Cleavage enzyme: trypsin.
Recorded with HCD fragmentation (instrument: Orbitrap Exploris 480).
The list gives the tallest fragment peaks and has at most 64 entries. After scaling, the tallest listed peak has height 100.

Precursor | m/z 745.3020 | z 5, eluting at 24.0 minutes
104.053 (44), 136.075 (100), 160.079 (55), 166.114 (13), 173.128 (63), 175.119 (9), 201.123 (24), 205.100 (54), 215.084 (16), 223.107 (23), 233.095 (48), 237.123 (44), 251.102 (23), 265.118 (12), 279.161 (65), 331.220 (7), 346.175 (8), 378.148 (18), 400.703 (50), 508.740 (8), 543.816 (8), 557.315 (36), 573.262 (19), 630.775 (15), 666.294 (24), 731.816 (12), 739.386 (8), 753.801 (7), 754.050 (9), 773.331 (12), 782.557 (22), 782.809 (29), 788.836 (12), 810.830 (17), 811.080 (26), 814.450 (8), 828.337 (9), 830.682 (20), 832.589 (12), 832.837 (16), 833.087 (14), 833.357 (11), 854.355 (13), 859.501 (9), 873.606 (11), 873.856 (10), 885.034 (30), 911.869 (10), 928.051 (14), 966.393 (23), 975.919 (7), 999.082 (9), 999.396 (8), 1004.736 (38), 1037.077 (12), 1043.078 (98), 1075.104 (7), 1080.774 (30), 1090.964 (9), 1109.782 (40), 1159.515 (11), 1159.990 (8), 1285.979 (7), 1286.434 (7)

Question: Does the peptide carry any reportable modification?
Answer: No, none.

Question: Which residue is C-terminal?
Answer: Arginine, R.

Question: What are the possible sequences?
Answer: {"MTYSLDDDEYGDHTEKDMNMADETDGADPERR": "almost certain"}

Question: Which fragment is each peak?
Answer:
- 104.053: M immonium
- 136.075: Y immonium
- 166.114: y2^2
- 173.128: internal SL-CO
- 175.119: y1
- 201.123: internal SL
- 205.100: a2
- 215.084: b2-H2O
- 223.107: internal YS-CO
- 233.095: b2
- 237.123: internal TY-CO
- 251.102: internal YS
- 265.118: internal TY
- 279.161: y4^2
- 331.220: y2
- 378.148: b3-H2O
- 400.703: y7^2
- 508.740: y9^2
- 557.315: y4
- 573.262: y10^2
- 630.775: y11^2
- 666.294: y12^2
- 731.816: y13^2
- 773.331: y20^3
- 788.836: y14^2
- 830.682: y22^3
- 854.355: y15^2
- 885.034: y23^3
- 911.869: y16^2
- 928.051: y24^3
- 966.393: y25^3
- 975.919: y17^2
- 999.396: b17-H2O^2
- 1004.736: y26^3
- 1043.078: y27^3
- 1080.774: y28^3
- 1090.964: y19^2
- 1109.782: y29^3

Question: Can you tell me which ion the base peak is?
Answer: The ion Y immonium gives the peak at m/z 136.075; it corresponds to the immonium ion of tyrosine.

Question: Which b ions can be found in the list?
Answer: b2.

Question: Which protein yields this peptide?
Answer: RNA polymerase, sigma-24 subunit, ECF subfamily (Amuc_0459, B2UNI5), residues 99 to 130.

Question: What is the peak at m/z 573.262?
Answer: For m/z 573.262, the assignment is y10^2: the last 10 residues (ETDGADPERR), charge 2+.